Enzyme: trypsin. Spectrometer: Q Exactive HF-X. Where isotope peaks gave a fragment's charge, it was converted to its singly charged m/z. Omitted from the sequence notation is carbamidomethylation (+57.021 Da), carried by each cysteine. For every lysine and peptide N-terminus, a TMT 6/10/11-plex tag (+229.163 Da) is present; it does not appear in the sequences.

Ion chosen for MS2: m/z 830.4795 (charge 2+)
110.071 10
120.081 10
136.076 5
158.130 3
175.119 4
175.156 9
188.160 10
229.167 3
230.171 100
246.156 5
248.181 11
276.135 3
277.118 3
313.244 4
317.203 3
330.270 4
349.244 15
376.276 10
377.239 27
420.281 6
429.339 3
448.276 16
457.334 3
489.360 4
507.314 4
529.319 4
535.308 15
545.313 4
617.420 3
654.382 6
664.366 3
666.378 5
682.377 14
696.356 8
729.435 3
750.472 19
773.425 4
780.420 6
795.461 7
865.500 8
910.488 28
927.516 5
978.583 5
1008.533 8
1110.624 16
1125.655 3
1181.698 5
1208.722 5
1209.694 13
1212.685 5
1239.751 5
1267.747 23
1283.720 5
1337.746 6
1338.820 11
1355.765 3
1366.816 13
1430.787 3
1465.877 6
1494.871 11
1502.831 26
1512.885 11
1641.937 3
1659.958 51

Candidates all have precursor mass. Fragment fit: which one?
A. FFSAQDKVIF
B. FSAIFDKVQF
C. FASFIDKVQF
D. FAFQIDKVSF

C, which is FASFIDKVQF. Ion matches (b and y): 5 for A, 11 for B, 15 for C and 5 for D.

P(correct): 99%
Assignments: 750.47 = y4, 865.50 = y5, 978.58 = y6, 1125.66 = y7, 1212.69 = y8, 1283.72 = y9, 377.24 = b1, 448.28 = b2, 535.31 = b3, 682.38 = b4, 795.46 = b5, 910.49 = b6, 1267.75 = b7, 1366.82 = b8, 1494.87 = b9, 276.14 = y2-H2O, 277.12 = y2-NH3, 664.37 = b4-H2O, 349.24 = a1, 420.28 = a2, 507.31 = a3, 654.38 = a4, 1239.75 = a7, 1338.82 = a8, 1659.96 = p, 120.08 = Imm-F, 230.17 = intact tag